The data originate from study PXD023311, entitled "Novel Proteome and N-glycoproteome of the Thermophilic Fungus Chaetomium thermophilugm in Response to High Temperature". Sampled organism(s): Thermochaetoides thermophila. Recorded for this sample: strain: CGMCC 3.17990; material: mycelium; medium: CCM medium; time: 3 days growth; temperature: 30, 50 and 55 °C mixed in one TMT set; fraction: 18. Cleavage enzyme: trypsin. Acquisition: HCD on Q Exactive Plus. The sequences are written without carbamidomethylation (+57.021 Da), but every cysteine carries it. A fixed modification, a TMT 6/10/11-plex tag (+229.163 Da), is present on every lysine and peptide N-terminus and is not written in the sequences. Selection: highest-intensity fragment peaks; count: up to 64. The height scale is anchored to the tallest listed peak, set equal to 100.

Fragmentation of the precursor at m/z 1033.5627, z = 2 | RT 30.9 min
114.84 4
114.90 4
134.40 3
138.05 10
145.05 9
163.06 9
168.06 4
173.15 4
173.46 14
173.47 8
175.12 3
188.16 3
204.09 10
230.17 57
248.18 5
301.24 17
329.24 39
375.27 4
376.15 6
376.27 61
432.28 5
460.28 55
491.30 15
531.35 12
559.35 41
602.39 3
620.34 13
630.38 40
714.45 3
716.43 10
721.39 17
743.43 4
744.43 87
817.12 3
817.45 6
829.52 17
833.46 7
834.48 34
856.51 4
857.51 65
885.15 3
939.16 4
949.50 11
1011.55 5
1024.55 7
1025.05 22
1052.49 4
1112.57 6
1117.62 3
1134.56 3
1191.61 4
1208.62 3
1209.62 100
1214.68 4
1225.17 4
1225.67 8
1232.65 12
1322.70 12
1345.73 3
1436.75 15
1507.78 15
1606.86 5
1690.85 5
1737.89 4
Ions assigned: y(1) = 376.27, y(2) = 491.30, y(3) = 620.34, y(4) = 721.39, y(5) = 834.48, y(6) = 949.50, y(7) = 1112.57, y(8) = 1209.62, y(9) = 1322.70, y(10) = 1436.75, y(11) = 1507.78, y(12) = 1606.86, y(13) = 1737.89, b(1) = 329.24, b(2) = 460.28, b(3) = 559.35, b(4) = 630.38, b(5) = 744.43, b(6) = 857.51, b(8) = 1117.62, b(9) = 1232.65, b(10) = 1345.73, b(13) = 1690.85, y(5)-NH3 = 817.45, y(8)-H2O = 1191.61, a(1) = 301.24, a(2) = 432.28, a(3) = 531.35, a(4) = 602.39, a(5) = 716.43, a(6) = 829.52, parent-H2O 2+ = 1024.55, parent-NH3 2+ = 1025.05, internal PYD = 376.15, intact tag = 230.17
Candidate: VMVANLPYDLTEDK
Chance of being right: 0.99
Chemical formula: C87[13C]8H154N18[15N]2O28S | Explained intensity: 84% | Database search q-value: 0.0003 | Species: Chaetomium thermophilum | Measured neutral mass: 2065.111 Da